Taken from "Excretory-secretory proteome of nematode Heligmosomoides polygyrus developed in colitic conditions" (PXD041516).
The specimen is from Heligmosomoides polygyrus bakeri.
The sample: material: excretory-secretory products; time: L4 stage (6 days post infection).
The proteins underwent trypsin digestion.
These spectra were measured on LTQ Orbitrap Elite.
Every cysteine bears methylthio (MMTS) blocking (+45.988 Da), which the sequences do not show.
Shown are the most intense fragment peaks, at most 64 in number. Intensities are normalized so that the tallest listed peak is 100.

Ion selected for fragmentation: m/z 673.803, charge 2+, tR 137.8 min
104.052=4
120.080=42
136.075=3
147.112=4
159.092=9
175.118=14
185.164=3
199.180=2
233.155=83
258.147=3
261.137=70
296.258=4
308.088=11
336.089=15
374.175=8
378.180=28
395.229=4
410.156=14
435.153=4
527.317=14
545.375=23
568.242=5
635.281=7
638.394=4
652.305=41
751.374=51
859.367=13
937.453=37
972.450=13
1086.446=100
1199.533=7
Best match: FLCWVQSFDR
Estimated confidence: 0.99
Chemical formula: C62H87N15O15S2; Monoisotopic mass: 1345.5947 Da; Matched intensity: 51%; Backbone bonds with an ion: 6 of 9; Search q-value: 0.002; Protein: Rab GDP dissociation inhibitor (HPBE_LOCUS9202, A0A183FNT2); Neutral mass: 1345.591 Da; Order not shown by the fragments: Q6-D9
Peak annotations:
104.052=4 = ?
120.080=42 = imm F
136.075=3 = ?
147.112=4 = ?
159.092=9 = imm W
175.118=14 = y1
185.164=3 = ?
199.180=2 = ?
233.155=83 = ?
258.147=3 = ?
261.137=70 = ?
296.258=4 = ?
308.088=11 = ?
336.089=15 = ?
374.175=8 = ?
378.180=28 = ?
395.229=4 = ?
410.156=14 = b3
435.153=4 = CWV internal
527.317=14 = ?
545.375=23 = ?
568.242=5 = ?
635.281=7 = y5-NH3
638.394=4 = ?
652.305=41 = y5
751.374=51 = y6
859.367=13 = ?
937.453=37 = y7
972.450=13 = ?
1086.446=100 = y8
1199.533=7 = y9